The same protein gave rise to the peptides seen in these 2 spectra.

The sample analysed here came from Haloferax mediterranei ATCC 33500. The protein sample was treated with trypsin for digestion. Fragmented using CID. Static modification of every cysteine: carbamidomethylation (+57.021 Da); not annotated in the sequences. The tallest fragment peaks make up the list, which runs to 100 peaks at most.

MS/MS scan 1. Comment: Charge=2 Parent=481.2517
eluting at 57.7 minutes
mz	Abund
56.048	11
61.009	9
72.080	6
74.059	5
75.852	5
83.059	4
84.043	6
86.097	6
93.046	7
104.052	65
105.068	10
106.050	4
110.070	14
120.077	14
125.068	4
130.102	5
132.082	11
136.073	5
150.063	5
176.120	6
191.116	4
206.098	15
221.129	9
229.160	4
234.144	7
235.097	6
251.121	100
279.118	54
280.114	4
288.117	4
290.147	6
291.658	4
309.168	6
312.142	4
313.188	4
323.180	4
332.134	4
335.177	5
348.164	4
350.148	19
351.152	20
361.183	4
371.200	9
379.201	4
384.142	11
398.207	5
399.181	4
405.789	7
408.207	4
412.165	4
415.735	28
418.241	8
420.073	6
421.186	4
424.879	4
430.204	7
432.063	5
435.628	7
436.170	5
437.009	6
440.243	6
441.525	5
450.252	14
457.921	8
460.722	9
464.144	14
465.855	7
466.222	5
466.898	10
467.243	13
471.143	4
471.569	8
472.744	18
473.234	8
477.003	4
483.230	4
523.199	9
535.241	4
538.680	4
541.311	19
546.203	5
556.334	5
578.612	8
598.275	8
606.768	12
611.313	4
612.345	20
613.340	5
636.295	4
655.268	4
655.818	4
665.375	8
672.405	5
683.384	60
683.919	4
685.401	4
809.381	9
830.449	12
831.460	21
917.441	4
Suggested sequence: MFAAAVHSK 0.98
Peak assignments:
| m/z | ion |
|---|---|
| 234.144 | y2 |
| 371.200 | y3 |
| 541.311 | y5 |
| 612.345 | y6 |
| 683.384 | y7 |
| 830.449 | y8 |
| 415.735 | y8++ |
| 279.118 | b2 |
| 350.148 | b3 |
| 421.186 | b4 |
| 665.375 | y7-H2O |
| 251.121 | a2 |
| 472.744 | p-NH3++ |
| 290.147 | int. FAA |
| 313.188 | int. AAAV |
| 361.183 | int. FAAA |
| 72.080 | V immonium |
| 104.052 | M immonium |
| 110.070 | H immonium |

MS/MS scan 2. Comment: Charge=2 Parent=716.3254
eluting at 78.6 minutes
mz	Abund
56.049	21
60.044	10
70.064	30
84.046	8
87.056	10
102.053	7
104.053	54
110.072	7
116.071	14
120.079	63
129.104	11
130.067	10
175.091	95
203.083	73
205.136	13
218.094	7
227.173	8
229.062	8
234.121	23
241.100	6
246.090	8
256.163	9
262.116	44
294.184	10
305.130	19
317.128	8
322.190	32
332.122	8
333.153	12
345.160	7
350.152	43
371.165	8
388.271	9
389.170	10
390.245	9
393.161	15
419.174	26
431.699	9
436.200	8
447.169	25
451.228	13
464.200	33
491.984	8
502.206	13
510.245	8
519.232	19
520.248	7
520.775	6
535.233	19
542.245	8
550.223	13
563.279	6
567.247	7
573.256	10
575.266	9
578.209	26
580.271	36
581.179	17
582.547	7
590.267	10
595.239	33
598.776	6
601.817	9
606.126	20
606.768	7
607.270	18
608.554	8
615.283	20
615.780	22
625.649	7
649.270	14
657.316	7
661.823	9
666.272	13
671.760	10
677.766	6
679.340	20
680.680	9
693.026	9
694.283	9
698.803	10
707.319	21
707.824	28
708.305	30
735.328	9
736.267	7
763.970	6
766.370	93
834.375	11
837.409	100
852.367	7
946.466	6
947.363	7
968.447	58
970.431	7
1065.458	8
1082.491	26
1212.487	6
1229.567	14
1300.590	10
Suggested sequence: MAFNMASVEEFR 0.99
Peak assignments:
| m/z | ion |
|---|---|
| 322.190 | y2 |
| 451.228 | y3 |
| 580.271 | y4 |
| 679.340 | y5 |
| 766.370 | y6 |
| 837.409 | y7 |
| 968.447 | y8 |
| 1082.491 | y9 |
| 1229.567 | y10 |
| 615.283 | y10++ |
| 1300.590 | y11 |
| 203.083 | b2 |
| 350.152 | b3 |
| 464.200 | b4 |
| 595.239 | b5 |
| 666.272 | b6 |
| 852.367 | b8 |
| 1065.458 | y9-NH3 |
| 606.768 | y10-NH3++ |
| 447.169 | b4-NH3 |
| 578.209 | b5-NH3 |
| 175.091 | a2 |
| 436.200 | a4 |
| 707.319 | p-H2O++ |
| 218.094 | int. NM-CO |
| 234.121 | int. FN-CO |
| 246.090 | int. NM |
| 262.116 | int. FN |
| 317.128 | int. NMA |
| 333.153 | int. AFN |
| 393.161 | int. FNM |
| 60.044 | S immonium |
| 84.046 | E-H2O immonium |
| 87.056 | N immonium |
| 102.053 | E immonium |
| 104.053 | M immonium |
| 120.079 | F immonium |
| 615.780 | y10++ isotope |
| 707.824 | p-H2O++ isotope |

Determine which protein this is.
ABC transporter substrate-binding protein (oppA, I3R270).

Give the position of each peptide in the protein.
MFAAAVHSK (203-211), MAFNMASVEEFR (314-325).

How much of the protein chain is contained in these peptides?
Covered residues: 21/572 (4%).